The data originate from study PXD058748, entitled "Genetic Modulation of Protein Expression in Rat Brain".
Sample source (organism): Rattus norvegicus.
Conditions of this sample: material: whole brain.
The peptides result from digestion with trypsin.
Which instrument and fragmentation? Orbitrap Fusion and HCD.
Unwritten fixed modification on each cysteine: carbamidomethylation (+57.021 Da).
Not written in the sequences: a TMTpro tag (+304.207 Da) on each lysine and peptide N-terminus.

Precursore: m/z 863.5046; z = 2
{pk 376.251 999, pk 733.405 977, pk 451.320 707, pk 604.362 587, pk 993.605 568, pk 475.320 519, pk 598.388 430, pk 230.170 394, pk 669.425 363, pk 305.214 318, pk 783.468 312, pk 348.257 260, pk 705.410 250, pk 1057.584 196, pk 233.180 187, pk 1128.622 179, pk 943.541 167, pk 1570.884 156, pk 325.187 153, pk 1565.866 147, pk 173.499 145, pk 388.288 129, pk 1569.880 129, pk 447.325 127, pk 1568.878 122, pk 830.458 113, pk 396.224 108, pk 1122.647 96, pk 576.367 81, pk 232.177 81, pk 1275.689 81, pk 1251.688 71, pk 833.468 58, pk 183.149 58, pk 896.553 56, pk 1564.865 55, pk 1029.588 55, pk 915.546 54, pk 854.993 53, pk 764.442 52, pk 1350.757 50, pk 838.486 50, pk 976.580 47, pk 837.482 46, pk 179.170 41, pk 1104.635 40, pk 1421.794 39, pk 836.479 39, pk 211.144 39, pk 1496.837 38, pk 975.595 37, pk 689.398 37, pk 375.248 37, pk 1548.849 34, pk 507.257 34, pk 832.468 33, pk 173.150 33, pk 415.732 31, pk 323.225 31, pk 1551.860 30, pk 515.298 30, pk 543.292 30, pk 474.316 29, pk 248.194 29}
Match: AVEEPLNAFK, confident, 99%
Molecular formula: C67[13C]14H130N14[15N]4O22 | Intensity explained: 78% | Cleavages seen: 9 of 9 | Observed mass: 1724.995 Da
Interpreted peaks:
m/z 183.149: int(PL-CO)
m/z 211.144: int(PL)
m/z 305.214: tag ion
m/z 325.187: int(PLN)
m/z 348.257: a1+
m/z 376.251: b1+
m/z 396.224: int(PLNA)
m/z 447.325: a2+
m/z 451.320: y1+
m/z 475.320: b2+
m/z 543.292: int(PLNAF)
m/z 576.367: a3+
m/z 598.388: y2+
m/z 604.362: b3+
m/z 669.425: y3+
m/z 705.410: a4+
m/z 733.405: b4+
m/z 783.468: y4+
m/z 830.458: b5+
m/z 854.993: parent-NH3++
m/z 896.553: y5+
m/z 915.546: a6+
m/z 943.541: b6+
m/z 976.580: y6-NH3+
m/z 993.605: y6+
m/z 1029.588: a7+
m/z 1057.584: b7+
m/z 1104.635: y7-H2O+
m/z 1122.647: y7+
m/z 1128.622: b8+
m/z 1251.688: y8+
m/z 1275.689: b9+
m/z 1350.757: y9+